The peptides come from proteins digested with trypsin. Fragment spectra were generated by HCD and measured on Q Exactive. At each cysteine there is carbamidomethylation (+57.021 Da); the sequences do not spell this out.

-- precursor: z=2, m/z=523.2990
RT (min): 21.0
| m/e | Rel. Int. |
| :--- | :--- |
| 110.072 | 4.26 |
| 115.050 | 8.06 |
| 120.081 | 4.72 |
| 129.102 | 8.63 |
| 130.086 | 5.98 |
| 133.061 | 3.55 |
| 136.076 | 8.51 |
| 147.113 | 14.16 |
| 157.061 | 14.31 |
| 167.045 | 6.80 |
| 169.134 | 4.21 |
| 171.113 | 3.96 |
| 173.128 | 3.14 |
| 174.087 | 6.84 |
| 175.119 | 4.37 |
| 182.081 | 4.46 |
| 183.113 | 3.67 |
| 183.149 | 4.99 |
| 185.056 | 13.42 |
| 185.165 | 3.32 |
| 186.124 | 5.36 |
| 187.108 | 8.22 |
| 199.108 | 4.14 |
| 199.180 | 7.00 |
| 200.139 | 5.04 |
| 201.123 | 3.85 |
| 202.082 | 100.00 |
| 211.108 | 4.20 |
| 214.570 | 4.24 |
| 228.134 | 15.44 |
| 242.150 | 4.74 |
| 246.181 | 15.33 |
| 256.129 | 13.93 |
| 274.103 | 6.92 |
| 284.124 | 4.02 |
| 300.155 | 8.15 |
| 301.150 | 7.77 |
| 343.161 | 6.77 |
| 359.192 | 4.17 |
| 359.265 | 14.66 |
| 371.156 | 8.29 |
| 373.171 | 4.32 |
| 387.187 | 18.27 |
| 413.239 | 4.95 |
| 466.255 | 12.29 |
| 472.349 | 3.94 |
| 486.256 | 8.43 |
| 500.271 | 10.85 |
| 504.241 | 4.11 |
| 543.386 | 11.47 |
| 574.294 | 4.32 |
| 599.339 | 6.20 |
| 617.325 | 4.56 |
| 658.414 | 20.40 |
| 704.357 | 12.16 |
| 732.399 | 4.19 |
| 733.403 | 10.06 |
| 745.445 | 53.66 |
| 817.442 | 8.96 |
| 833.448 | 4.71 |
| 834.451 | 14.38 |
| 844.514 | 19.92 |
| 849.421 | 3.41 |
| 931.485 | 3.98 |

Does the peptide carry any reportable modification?
Negative.

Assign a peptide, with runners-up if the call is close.
SNVSDAIIVK (0.99)

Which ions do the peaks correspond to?
129.102 (y1-18), 130.086 (y1-17), 147.113 (y1), 174.087 (a2), 185.056 (b2-17), 187.108 (internal-VS), 202.082 (b2), 246.181 (y2), 274.103 (internal-SDA), 284.124 (b3-17), 300.155 (internal-DAI), 301.150 (b3), 359.265 (y3), 371.156 (b4-17), 373.171 (internal-VSDA), 387.187 (internal-SDAI), 413.239 (internal-DAII), 472.349 (y4), 543.386 (y5), 658.414 (y6), 745.445 (y7), 844.514 (y8)

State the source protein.
Phosphodiester glycosidase family protein (JBJ86_14905, A0A128S8I3), residues 247 to 256 (not unique: other genes encoding it, 4).

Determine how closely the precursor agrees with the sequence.
m/z calculated: 523.2980. Resulting error: +1.8 ppm.